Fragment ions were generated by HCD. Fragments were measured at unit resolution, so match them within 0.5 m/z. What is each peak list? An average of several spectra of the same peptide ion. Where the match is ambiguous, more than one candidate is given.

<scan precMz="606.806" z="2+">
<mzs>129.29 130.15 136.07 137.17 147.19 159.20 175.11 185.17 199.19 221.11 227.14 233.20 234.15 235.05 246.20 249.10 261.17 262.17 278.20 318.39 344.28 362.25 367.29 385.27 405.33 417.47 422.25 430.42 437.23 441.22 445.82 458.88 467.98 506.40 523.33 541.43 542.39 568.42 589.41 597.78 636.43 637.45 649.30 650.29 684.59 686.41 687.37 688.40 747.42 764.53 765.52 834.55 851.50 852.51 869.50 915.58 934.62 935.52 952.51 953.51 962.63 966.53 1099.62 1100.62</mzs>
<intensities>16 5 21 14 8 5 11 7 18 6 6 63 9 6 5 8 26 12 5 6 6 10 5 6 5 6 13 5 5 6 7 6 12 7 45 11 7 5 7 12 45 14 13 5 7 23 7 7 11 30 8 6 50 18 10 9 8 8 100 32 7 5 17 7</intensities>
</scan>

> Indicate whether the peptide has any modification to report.
Yes, it carries carbamidomethylation on C8.

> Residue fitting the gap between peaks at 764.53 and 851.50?
The two peaks differ by 86.97; this matches serine (S), residue mass 87.03.

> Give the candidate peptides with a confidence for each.
IFTSQLTC(cam)SR (99%)

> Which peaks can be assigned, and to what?
175.11 y1 | 262.17 y2 | 422.25 y3 | 523.33 y4 | 636.43 y5 | 764.53 y6 | 851.50 y7 | 952.51 y8 | 1099.62 y9 | 261.17 b2 | 362.25 b3 | 747.42 y6-17 | 467.98 y8-18^2 | 541.43 y9-18^2 | 344.28 b3-18 | 233.20 a2 | 597.78 parent-18^2 | 637.45 y5+i | 765.52 y6+i | 852.51 y7+i | 953.51 y8+i | 1100.62 y9+i

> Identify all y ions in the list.
y1, y2, y3, y4, y5, y6, y7, y8 and y9.

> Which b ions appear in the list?
b2 and b3.

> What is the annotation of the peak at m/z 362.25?
The peak at m/z 362.25 is assigned to b3, which represents the first 3 residues (IFT), charge 1+.

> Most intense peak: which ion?
m/z 952.51 = y8; the last 8 residues (TSQLTCSR), charge 1+.